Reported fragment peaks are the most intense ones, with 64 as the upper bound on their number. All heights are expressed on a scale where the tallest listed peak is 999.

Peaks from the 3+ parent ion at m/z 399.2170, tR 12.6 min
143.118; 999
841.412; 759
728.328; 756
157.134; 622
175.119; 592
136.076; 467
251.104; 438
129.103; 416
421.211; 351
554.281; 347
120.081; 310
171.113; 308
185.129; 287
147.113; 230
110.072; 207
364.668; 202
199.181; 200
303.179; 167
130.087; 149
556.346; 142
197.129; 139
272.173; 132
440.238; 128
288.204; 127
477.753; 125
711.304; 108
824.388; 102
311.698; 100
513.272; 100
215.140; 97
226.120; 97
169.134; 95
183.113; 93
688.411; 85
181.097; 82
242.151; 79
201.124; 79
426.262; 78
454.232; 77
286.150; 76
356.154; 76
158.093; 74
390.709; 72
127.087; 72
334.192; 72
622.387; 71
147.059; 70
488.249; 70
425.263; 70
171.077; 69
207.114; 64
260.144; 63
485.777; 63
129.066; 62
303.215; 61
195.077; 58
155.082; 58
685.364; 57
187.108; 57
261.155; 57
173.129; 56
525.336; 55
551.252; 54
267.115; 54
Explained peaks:
175.119	y1 +R
303.179	y2 +Q
440.238	y3 +H
554.281	y4 +N
728.328	y5 +C(pam)
364.668	y5^2+
841.412	y6 +L
421.211	y6^2+
477.753	y7^2+ +I
513.272	y8^2+ +A
171.113	b2 +AV
242.151	b3 +A
158.093	y1-17
286.150	y2-17
711.304	y5-17
356.154	y5-17^2+
824.388	y6-17
143.118	a2
157.134	internal-AI-28
185.129	internal-AI
110.072	imm H
Candidate: AVAILC(pam)NHQR
Estimated confidence: 75%
Also possible: anything else [25%]
Neutral mass: 1194.629 Da

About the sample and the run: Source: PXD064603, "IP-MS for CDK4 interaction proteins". Source species: Homo sapiens. Flag immunoprecipitation-mass spectrometry was used to find proteins that interact with CDK4, seeking deubiquitinases that control CDK4 stability. HEK-293T cells were transfected with Flag-tagged CDK4 or an empty Flag vector and the anti-Flag pull-downs were compared. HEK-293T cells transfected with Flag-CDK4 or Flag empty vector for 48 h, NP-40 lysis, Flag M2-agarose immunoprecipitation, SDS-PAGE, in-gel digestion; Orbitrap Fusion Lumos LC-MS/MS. Conditions of this sample: strain: HEK-293T; material: cells; genotype: Flag-CDK4 overexpression; treatment: anti-Flag immunoprecipitation; time: 48 h after transfection; extract: Flag M2-agarose pull-down, SDS-PAGE. Digestion of the proteins employed trypsin. The peptide ions were fragmented by HCD; the mass spectrometer was Orbitrap Fusion Lumos.